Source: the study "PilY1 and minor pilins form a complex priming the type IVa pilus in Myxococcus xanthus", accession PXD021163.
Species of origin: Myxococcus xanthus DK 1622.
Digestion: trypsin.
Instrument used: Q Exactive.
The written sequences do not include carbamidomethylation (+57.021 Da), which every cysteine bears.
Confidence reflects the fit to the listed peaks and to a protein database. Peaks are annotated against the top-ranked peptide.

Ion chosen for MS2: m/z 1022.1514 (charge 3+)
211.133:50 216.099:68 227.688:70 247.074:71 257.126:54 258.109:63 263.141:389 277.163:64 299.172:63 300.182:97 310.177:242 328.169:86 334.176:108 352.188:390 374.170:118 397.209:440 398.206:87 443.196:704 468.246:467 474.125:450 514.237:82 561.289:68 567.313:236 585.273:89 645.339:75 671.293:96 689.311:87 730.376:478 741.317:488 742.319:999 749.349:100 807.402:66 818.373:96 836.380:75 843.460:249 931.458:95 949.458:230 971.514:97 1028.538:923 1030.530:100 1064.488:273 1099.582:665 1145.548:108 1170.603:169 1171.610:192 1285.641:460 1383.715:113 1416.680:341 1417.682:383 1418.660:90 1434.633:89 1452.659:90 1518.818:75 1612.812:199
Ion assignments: {"y2": 310.18, "y3": 397.21, "y4": 468.25, "y5": 567.31, "y6": 730.38, "y7": 843.46, "y8": 971.51, "y9": 1028.54, "y10": 1099.58, "y11": 1170.60, "y12": 1285.64, "y13": 1416.68, "y15": 1612.81, "b8": 689.31, "b9": 836.38, "b10": 949.46, "b11": 1064.49, "b15": 1452.66, "b5-18": 398.21, "b8-18": 671.29, "b9-18": 818.37, "b10-18": 931.46, "b12-18": 1145.55, "b15-18": 1434.63, "int SGA": 216.10, "int MD": 247.07, "int AGQ": 257.13, "int DAA": 258.11, "int YV": 263.14, "int GQL": 299.17, "int PVM": 328.17, "int YVA": 334.18, "int PVMD": 443.20, "int PVMDAA": 585.27, "y11 iso1": 1171.61, "y13 iso1": 1417.68}
Call: SLSGAGSEFLDVDSSPVMDAAGQLYVASYK
Match confidence: secure, 99%
Mods: none | Elemental formula: C134H206N32O48S | Theoretical neutral mass: 3063.4383 Da | Precursor mass error: -1.9 ppm | Bonds covered: 17 of 29